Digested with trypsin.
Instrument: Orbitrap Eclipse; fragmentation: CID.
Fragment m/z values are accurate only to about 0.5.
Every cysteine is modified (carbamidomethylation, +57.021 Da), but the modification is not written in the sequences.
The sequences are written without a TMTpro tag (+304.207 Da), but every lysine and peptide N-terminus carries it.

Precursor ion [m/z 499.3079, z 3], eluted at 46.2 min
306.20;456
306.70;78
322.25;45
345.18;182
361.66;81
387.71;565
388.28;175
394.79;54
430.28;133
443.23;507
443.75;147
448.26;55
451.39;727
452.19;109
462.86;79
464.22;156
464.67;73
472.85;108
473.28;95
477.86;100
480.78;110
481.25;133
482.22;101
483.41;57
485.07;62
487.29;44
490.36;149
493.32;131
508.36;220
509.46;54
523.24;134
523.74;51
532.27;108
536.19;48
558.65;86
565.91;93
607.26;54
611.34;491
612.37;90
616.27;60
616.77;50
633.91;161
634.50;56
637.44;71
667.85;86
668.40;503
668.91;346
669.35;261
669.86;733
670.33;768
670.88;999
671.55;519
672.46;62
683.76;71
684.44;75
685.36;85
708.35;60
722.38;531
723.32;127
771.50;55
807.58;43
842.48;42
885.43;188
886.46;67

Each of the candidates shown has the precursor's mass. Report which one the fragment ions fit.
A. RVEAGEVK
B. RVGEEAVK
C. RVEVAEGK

Candidate C. The counts of b and y ions that match are 5 for A, 3 for B and 9 for C.

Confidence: 0.99
Fragment ions: [(451.39, "y1"), (508.36, "y2"), (637.44, "y3"), (708.35, "y4"), (807.58, "y5"), (345.18, "b3(2+)"), (394.79, "b4(2+)"), (430.28, "b5(2+)"), (523.24, "b7(2+)"), (490.36, "y2-H2O"), (532.27, "a2"), (493.32, "parent-H2O(3+)"), (452.19, "y1 M+1"), (509.46, "y2 M+1")]